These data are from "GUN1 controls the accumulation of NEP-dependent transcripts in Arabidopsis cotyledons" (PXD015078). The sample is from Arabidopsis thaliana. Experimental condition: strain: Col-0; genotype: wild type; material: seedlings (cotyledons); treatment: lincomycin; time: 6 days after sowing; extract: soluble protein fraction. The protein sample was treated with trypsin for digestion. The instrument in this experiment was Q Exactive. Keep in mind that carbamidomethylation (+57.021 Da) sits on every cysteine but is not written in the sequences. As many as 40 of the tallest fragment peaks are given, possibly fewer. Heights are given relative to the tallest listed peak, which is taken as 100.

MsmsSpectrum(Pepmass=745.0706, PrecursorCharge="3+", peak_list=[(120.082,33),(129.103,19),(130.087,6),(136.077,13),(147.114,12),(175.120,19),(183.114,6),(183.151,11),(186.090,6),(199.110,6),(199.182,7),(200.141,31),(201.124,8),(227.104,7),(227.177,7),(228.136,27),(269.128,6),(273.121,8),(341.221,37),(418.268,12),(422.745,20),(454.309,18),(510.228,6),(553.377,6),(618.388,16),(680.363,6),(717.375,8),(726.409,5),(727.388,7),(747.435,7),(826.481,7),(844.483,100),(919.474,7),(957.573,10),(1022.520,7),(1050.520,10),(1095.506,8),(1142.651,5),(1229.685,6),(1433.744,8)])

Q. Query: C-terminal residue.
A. Residue: lysine (K).

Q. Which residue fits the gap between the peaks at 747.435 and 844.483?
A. Delta = 97.048; match: proline (P) (residue mass 97.053).

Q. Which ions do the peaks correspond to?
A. {"y1 +K": 147.114, "y4 +GTL": 418.268, "y6 +SI": 618.388, "y7 +E": 747.435, "y8 +P": 844.483, "y8²⁺": 422.745, "y9 +I": 957.573, "y11 +GQ": 1142.651, "y12 +S": 1229.685, "b2 +NL": 228.136, "b3 +I": 341.221, "b4 +L": 454.309, "b5 +V": 553.377, "y1-H2O": 129.103, "y1-NH3": 130.087, "y4-NH3²⁺": 201.124, "y8-H2O": 826.481, "y13-NH3²⁺": 680.363, "a2": 200.141, "int GQ": 186.090, "int PE-CO": 199.110, "int LI-CO": 199.182, "int PE": 227.104, "int LI": 227.177, "int SGQ": 273.121, "immonium F": 120.082}

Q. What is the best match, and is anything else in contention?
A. NLILVGCSFSGQIPESIGTLK
Probability: 0.99
Other candidates: none in contention

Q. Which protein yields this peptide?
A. Leucine-rich repeat receptor protein kinase HPCA1 (HPCA1, Q8GZ99), residues 118 to 138 (not unique: other genes encoding it, 2).